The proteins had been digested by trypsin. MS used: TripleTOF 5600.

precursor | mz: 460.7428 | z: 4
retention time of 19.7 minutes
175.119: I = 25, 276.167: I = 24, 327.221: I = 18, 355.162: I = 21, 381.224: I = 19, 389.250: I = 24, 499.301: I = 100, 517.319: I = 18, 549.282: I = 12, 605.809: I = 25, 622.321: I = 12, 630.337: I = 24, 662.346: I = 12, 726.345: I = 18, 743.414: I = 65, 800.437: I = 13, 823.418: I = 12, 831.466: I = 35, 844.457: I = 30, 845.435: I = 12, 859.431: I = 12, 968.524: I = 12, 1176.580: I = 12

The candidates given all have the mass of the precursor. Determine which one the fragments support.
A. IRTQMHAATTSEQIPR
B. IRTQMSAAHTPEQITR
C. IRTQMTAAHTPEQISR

Pick B, IRTQMSAAHTPEQITR.

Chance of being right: 99%
Identified fragments: 175.119 y1 | 276.167 y2 | 355.162 internal-PEQ | 389.250 y3 | 499.301 b4 | 517.319 y4 | 549.282 b10^2+ | 605.809 y11^2+ | 630.337 b5 | 726.345 b13^2+ | 743.414 y6 | 844.457 y7 | 859.431 b8 | 1176.580 b11-H2O